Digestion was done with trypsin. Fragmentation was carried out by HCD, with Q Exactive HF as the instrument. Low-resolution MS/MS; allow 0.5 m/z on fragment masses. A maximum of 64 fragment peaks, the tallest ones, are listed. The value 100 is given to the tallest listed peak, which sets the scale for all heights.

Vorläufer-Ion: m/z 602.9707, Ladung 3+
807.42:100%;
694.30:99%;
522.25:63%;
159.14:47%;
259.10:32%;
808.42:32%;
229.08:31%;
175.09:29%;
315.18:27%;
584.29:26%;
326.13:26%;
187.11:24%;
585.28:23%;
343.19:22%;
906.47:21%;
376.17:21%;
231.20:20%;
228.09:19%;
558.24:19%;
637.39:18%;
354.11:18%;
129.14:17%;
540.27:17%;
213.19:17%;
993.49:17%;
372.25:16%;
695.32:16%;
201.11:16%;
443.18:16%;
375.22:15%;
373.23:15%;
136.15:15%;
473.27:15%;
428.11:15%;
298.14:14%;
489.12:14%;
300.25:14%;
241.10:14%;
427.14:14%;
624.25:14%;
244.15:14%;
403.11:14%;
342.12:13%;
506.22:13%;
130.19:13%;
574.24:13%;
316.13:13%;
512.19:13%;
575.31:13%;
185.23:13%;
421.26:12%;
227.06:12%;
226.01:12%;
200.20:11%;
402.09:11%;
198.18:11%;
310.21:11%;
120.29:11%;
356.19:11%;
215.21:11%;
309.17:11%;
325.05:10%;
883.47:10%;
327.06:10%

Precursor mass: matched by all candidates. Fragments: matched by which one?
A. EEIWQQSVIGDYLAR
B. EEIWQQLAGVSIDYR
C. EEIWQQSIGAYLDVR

A

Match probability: 99%
Matched peaks: imm. Y at 136.15; imm. W at 159.14; y1 at 175.09; y2-H2O at 228.09; y2-NH3 at 229.08; b2-H2O at 241.10; b2 at 259.10; b3-H2O at 354.11; b3 at 372.25; y4 at 522.25; b4-H2O at 540.27; b4 at 558.24; y5 at 637.39; y6 at 694.30; y6 13C at 695.32; y7 at 807.42; y7 13C at 808.42; y8 at 906.47; y9 at 993.49